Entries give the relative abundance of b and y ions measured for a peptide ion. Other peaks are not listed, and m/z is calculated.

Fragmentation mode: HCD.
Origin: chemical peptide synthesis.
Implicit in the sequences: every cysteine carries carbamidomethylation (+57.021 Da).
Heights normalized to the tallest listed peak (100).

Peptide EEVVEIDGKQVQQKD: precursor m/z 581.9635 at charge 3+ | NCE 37
134.045	5 = y1
259.092	100 = b2
262.140	78 = y2
358.161	21 = b3
390.198	21 = y3
437.243	4 = y7²⁺
457.229	18 = b4
465.754	41 = y8²⁺
500.253	24 = b9²⁺
518.257	25 = y4
523.267	49 = y9²⁺
579.809	45 = y10²⁺
617.325	26 = y5
644.331	40 = y11²⁺
693.865	26 = y12²⁺
743.399	5 = y13²⁺
745.384	24 = y6
873.479	6 = y7
930.500	33 = y8
1045.527	46 = y9
1158.611	15 = y10
1287.654	8 = y11

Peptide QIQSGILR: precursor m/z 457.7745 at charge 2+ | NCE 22
175.119	17 = y1
242.150	28 = b2
288.203	40 = y2
337.203	36 = y6²⁺
370.208	4 = b3
393.745	2 = y7²⁺
401.287	7 = y3
457.241	2 = b4
458.309	36 = y4
545.341	100 = y5
673.399	91 = y6
786.483	6 = y7

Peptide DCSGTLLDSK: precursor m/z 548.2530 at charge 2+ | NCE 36
147.113	21 = y1
234.145	93 = y2
276.065	42 = b2
349.172	61 = y3
363.097	3 = b3
462.256	54 = y4
575.340	26 = y5
676.388	18 = y6
733.409	48 = y7
820.441	100 = y8

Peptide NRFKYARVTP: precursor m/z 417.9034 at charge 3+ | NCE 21
116.071	68 = y1
353.698	11 = y6²⁺
355.193	23 = b5²⁺
417.745	57 = y7²⁺
543.325	23 = y5
546.315	24 = b4
568.820	100 = b9²⁺
569.330	73 = y9²⁺
706.388	29 = y6

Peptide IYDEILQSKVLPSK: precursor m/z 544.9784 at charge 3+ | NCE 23
147.113	1 = y1
234.145	1 = y2
277.155	17 = b2
331.198	4 = y3
336.226	1 = y6²⁺
379.742	1 = y7²⁺
392.182	3 = b3
443.771	1 = y8²⁺
444.282	1 = y4
500.314	4 = y9²⁺
521.224	2 = b4
543.350	1 = y5
545.793	1 = b9²⁺
556.856	5 = y10²⁺
595.327	1 = b10²⁺
621.377	8 = y11²⁺
634.308	1 = b5
671.445	1 = y6
678.890	100 = y12²⁺
747.392	1 = b6
758.477	1 = y7
760.422	42 = y13²⁺
886.536	1 = y8
999.620	1 = y9
1112.704	1 = y10
1189.646	1 = b10

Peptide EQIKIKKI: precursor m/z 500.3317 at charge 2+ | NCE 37
132.102	24 = y1
258.108	100 = b2
260.197	94 = y2
315.239	4 = y5²⁺
371.193	17 = b3
371.781	5 = y6²⁺
388.292	51 = y3
434.784	40 = b7²⁺
499.287	4 = b4
501.376	20 = y4
612.372	21 = b5
629.471	54 = y5
740.466	8 = b6
742.555	30 = y6
868.561	18 = b7

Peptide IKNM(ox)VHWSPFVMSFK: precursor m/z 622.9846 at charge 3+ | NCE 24
147.113	9 = y1
242.186	12 = b2
294.181	3 = y2
370.200	9 = b6²⁺
428.225	20 = y7²⁺
463.239	16 = b7²⁺
506.755	36 = b8²⁺
512.254	3 = y4
602.333	25 = b5
628.816	2 = b10²⁺
633.310	8 = y10²⁺
678.350	3 = b11²⁺
682.845	3 = y11²⁺
739.392	17 = b6
787.386	26 = b13²⁺
813.384	100 = y13²⁺
855.443	41 = y7
860.921	4 = b14²⁺
877.431	82 = y14²⁺
942.475	25 = y8
1012.503	7 = b8
1128.555	12 = y9

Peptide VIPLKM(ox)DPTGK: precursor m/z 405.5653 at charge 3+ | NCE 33
147.113	12 = y1
201.621	4 = y4²⁺
204.134	34 = y2
213.160	24 = b2
305.182	15 = y3
396.700	11 = y7²⁺
402.235	100 = y4
453.242	11 = y8²⁺
501.768	43 = y9²⁺
517.262	9 = y5
664.297	17 = y6
792.392	28 = y7
905.476	12 = y8

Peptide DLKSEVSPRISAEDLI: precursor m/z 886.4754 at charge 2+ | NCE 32
132.102	10 = y1
229.118	28 = b2
245.186	15 = y2
357.213	21 = b3
444.245	56 = b4
573.288	32 = b5
672.356	27 = b6
706.873	49 = b13²⁺
759.388	8 = b7
764.386	100 = b14²⁺
772.420	59 = y14²⁺
820.928	30 = b15²⁺
828.962	17 = y15²⁺
916.510	7 = y8
1012.542	6 = b9
1013.563	52 = y9
1100.595	90 = y10
1199.663	50 = y11
1328.706	32 = y12
1412.738	9 = b13
1415.738	79 = y13